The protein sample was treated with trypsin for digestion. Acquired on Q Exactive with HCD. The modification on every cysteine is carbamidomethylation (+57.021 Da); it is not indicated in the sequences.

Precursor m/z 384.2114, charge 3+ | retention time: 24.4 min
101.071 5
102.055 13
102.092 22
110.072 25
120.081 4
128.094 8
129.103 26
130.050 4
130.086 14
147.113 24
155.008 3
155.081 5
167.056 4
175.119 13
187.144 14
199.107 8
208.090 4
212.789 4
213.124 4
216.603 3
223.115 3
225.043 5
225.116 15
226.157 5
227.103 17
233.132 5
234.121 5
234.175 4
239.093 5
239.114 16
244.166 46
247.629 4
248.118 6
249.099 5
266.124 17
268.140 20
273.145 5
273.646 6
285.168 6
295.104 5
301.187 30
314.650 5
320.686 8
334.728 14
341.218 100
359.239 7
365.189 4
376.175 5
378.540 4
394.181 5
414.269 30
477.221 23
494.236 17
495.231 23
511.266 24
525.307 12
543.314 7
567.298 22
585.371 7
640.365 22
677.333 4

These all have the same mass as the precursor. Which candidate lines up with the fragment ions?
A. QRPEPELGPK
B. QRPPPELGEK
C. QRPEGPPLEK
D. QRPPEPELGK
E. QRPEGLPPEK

It is A, QRPEPELGPK.

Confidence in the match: 99%
Ions assigned:
  101.071 a1
  102.055 E immonium
  129.103 y1-H2O
  130.086 y1-NH3
  147.113 y1
  226.157 y2-H2O
  244.166 y2
  268.140 b2-NH3
  285.168 b2
  301.187 y3
  320.686 y6²⁺
  365.189 b3-NH3
  378.540 precursor-NH3³⁺
  414.269 y4
  494.236 b4-NH3
  511.266 b4
  525.307 y5-H2O
  543.314 y5
  640.365 y6